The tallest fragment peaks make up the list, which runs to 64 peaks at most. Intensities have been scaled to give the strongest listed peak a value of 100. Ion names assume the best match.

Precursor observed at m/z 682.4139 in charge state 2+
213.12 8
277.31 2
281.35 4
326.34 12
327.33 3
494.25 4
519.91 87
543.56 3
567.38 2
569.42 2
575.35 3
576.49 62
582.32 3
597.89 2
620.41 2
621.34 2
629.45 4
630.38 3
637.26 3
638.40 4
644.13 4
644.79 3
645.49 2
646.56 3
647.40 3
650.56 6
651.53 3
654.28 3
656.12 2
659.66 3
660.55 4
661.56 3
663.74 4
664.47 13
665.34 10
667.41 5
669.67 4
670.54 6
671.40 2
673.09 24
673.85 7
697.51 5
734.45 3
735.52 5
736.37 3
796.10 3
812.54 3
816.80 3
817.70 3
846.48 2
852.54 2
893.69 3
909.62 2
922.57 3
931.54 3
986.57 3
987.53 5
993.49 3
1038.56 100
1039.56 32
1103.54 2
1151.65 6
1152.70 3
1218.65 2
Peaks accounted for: y7 at 697.51 | y8 +D at 812.54 | y10 +PE at 1038.56 | y10 2+ at 519.91 | y11 +I at 1151.65 | y11 2+ at 576.49 | b2 +VI at 213.12 | b3 +I at 326.34 | b6 +PED at 667.41 | b10-H2O at 987.53 | precursor-H2O 2+ at 673.09 | y10 isotope at 1039.56 | y11 isotope at 1152.70
Assignment: VIIPEDPGLAVLK
Reliability: fairly confident, 90%
Could also be: none found
Modified residues: none; Theoretical neutral mass: 1362.8123 Da; Bonds covered: 4 of 12; Residues the ladder does not order: V1-I2, P4-E5, P7-K13

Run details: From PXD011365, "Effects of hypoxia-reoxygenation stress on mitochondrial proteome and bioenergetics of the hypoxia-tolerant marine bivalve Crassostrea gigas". Taxon: Magallana gigas. Experimental condition: material: gill mitochondria; extract: phosphoprotein-enriched mitochondrial proteins. The sample was digested using trypsin. Fragment m/z values are accurate only to about 0.5.